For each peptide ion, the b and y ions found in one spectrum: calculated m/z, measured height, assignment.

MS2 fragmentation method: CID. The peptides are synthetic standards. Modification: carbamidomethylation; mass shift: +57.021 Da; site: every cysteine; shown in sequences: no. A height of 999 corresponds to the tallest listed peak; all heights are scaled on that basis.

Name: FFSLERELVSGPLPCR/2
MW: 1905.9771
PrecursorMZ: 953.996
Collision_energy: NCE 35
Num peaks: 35
295.144 16 b_2
335.150 5 y_2
382.176 50 b_3
432.202 209 y_3
443.234 4 y_8++
495.260 16 b_4
499.776 5 y_9++
545.286 32 y_4
561.303 10 b_9++
564.298 10 y_10++
624.303 80 b_5
642.339 999 y_5
642.348 999 y_11++
699.361 335 y_6
706.869 40 y_12++
738.398 30 b_13++
763.411 63 y_13++
780.404 143 b_6
786.393 569 y_7
806.927 130 y_14++
885.461 320 y_8
909.446 185 b_7
998.545 383 y_9
1022.531 135 b_8
1121.599 289 b_9
1127.588 321 y_10
1208.631 161 b_10
1265.652 143 b_11
1283.689 25 y_11
1362.705 28 b_12
1412.731 22 y_12
1475.789 500 b_13
1525.816 1 y_13
1572.842 15 b_14
1732.873 55 b_15

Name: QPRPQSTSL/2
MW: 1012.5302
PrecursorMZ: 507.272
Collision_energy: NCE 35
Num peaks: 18
219.134 999 y_2
226.119 10 b_2
320.182 223 y_3
347.685 3 b_6++
382.220 59 b_3
398.209 62 b_7++
407.214 326 y_4
441.725 312 b_8++
443.243 20 y_8++
479.272 10 b_4
535.272 13 y_5
607.331 44 b_5
632.325 135 y_6
694.363 32 b_6
788.426 29 y_7
795.411 160 b_7
882.443 40 b_8
885.479 1 y_8

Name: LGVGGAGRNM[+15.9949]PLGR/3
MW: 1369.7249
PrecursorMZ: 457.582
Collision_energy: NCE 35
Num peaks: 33
171.113 37 b_2
173.116 1 y_3++
175.119 3 y_1
221.642 4 y_4++
232.140 2 y_2
270.181 50 b_3
295.160 2 y_5++
327.203 29 b_4
334.696 3 b_8++
345.224 2 y_3
352.181 3 y_6++
384.224 11 b_5
391.717 4 b_9++
430.232 30 y_7++
442.277 44 y_4
458.743 1 y_8++
465.235 11 b_10++
494.261 43 y_9++
512.283 2 b_7
513.761 5 b_11++
522.772 322 y_10++
551.283 999 y_11++
570.303 4 b_12++
589.313 3 y_5
600.817 245 y_12++
629.328 318 y_13++
668.384 2 b_8
703.356 5 y_6
782.427 1 b_9
859.457 1 y_7
929.462 1 b_10
1026.515 1 b_11
1044.537 1 y_10

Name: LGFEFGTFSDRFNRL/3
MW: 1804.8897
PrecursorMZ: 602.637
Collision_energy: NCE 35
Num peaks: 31
171.113 3 b_2
275.161 1 y_4++
288.203 6 y_2
318.181 37 b_3
353.211 29 y_5++
402.246 9 y_3
410.725 11 y_6++
447.224 69 b_4
454.241 30 y_7++
527.775 59 y_8++
549.314 23 y_4
578.299 58 y_9++
594.292 31 b_5
606.810 30 y_10++
629.299 3 b_11++
651.314 5 b_6
680.344 999 y_11++
702.833 1 b_12++
705.415 8 y_5
744.865 309 y_12++
752.361 6 b_7
759.854 5 b_13++
818.399 561 y_13++
820.442 9 y_6
837.905 59 b_14++
846.910 663 y_14++
899.430 5 b_8
907.474 1 y_7
986.462 2 b_9
1101.489 2 b_10
1257.590 1 b_11

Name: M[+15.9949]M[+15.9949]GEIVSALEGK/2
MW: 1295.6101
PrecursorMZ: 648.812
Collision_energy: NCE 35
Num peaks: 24
204.134 88 y_2
295.078 198 b_2
302.669 2 y_6++
333.177 137 y_3
352.100 36 b_3
352.203 36 y_7++
446.261 182 y_4
473.266 3 y_9++
481.142 288 b_4
517.298 186 y_5
575.295 45 y_11++
594.226 266 b_5
604.330 930 y_6
693.295 196 b_6
703.398 999 y_7
780.327 43 b_7
816.483 658 y_8
851.364 84 b_8
945.525 184 y_9
964.448 122 b_9
1002.547 941 y_10
1093.490 149 b_10
1149.582 59 y_11
1150.512 38 b_11

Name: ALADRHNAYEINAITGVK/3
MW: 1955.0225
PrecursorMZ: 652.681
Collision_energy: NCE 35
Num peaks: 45
185.128 3 b_2
246.181 4 y_2
256.166 10 b_3
259.171 3 y_5++
264.150 4 b_5++
303.203 21 y_3
351.711 5 y_7++
371.193 29 b_4
389.701 291 b_7++
404.250 95 y_4
408.253 9 y_8++
425.220 721 b_8++
472.774 4 y_9++
506.752 380 b_9++
517.334 95 y_5
527.294 38 b_5
554.306 58 y_10++
571.273 999 b_10++
588.372 149 y_6
627.815 392 b_11++
646.846 97 y_12++
664.353 92 b_6
684.836 113 b_12++
702.414 468 y_7
715.375 24 y_13++
720.355 280 b_13++
776.897 108 b_14++
778.395 63 b_7
793.426 150 y_14++
815.499 410 y_8
827.421 69 b_15++
849.433 62 b_8
850.939 77 y_15++
855.932 74 b_16++
886.458 806 y_16++
943.000 4 y_17++
944.541 343 y_9
1012.496 28 b_9
1107.604 301 y_10
1141.538 24 b_10
1178.642 41 y_11
1254.623 8 b_11
1292.684 9 y_12
1368.666 2 b_12
1439.703 1 b_13

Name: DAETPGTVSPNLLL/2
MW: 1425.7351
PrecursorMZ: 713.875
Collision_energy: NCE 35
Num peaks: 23
245.186 48 y_2
316.114 41 b_3
358.270 37 y_3
417.162 371 b_4
472.313 29 y_4
514.214 19 b_5
569.366 103 y_5
571.236 24 b_6
656.398 999 y_6
672.284 78 b_7
755.466 60 y_7
771.352 811 b_8
856.514 23 y_8
858.384 89 b_9
913.535 24 y_9
955.437 26 b_10
1010.588 827 y_10
1069.480 18 b_11
1111.636 38 y_11
1182.564 122 b_12
1240.678 1 y_12
1295.648 15 b_13
1311.715 1 y_13

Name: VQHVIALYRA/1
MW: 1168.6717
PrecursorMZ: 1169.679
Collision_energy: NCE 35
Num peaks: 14
365.193 139 b_3
409.219 27 y_3
464.262 213 b_4
522.303 52 y_4
577.346 298 b_5
593.341 58 y_5
648.383 704 b_6
706.425 34 y_6
761.467 820 b_7
805.493 111 y_7
924.530 599 b_8
942.552 193 y_8
1070.611 27 y_9
1080.631 999 b_9

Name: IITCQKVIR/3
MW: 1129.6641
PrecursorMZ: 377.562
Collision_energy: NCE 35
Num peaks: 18
175.119 30 y_1
194.139 10 y_3++
227.175 718 b_2
258.187 11 y_4++
288.203 44 y_2
322.216 13 y_5++
328.223 21 b_3
387.271 44 y_3
402.231 88 y_6++
422.241 16 b_7++
488.254 44 b_4
509.297 999 y_8++
515.366 26 y_4
616.312 9 b_5
643.425 26 y_5
744.407 3 b_6
803.456 2 y_6
843.476 2 b_7

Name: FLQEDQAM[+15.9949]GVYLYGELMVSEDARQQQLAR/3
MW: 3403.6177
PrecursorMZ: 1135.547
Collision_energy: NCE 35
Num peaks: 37
359.240 38 y_3
389.218 112 b_3
485.781 217 y_8++
487.299 40 y_4
518.261 148 b_4
543.294 68 y_9++
607.815 83 y_10++
615.357 45 y_5
633.288 336 b_5
651.331 275 y_11++
700.866 233 y_12++
743.416 216 y_6
761.346 202 b_6
766.386 260 y_13++
832.384 254 b_7
899.517 84 y_7
915.960 999 y_16++
970.554 328 y_8
979.419 375 b_8
1036.440 132 b_9
1054.034 848 y_18++
1085.581 112 y_9
1214.624 708 y_10
1298.572 130 b_11
1301.656 96 y_11
1331.612 59 b_23++
1395.641 58 b_24++
1459.670 46 b_25++
1572.740 324 y_27++
1574.720 134 b_13
1580.242 46 b_27++
1615.760 10 b_28++
1629.282 48 y_28++
1631.741 38 b_14
1760.784 25 b_15
1830.913 46 y_16
1873.868 72 b_16